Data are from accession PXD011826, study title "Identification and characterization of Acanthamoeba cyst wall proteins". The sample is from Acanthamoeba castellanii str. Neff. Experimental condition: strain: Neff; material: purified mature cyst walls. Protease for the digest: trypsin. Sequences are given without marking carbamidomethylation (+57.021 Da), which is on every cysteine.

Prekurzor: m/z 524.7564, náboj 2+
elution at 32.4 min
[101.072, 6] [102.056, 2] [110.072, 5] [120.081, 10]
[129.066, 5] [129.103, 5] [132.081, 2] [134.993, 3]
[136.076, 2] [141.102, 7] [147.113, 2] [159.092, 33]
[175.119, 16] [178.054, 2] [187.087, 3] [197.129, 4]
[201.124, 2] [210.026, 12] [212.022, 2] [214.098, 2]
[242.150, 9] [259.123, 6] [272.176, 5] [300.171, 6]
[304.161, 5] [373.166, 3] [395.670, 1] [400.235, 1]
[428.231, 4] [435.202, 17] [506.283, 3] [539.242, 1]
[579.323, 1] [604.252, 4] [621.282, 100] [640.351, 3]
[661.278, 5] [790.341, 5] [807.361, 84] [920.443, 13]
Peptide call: GALWWMER
How sure: toss-up
Alternative assignments: GAIWWMER - long shot
Leucine and isoleucine cannot be told apart here.
Fragment annotation (top candidate): a2 (101.07), imm. E (102.06), b2 (129.07), imm. W (159.09), y1 (175.12), b3 (242.15), internal LW-CO (272.18), internal LW (300.17), y2 (304.16), internal WW (373.17), y5-NH3++ (395.67), a4 (400.24), b4 (428.23), y3 (435.20), y4-NH3 (604.25), y4 (621.28), y5-NH3 (790.34), y5 (807.36), y6 (920.44)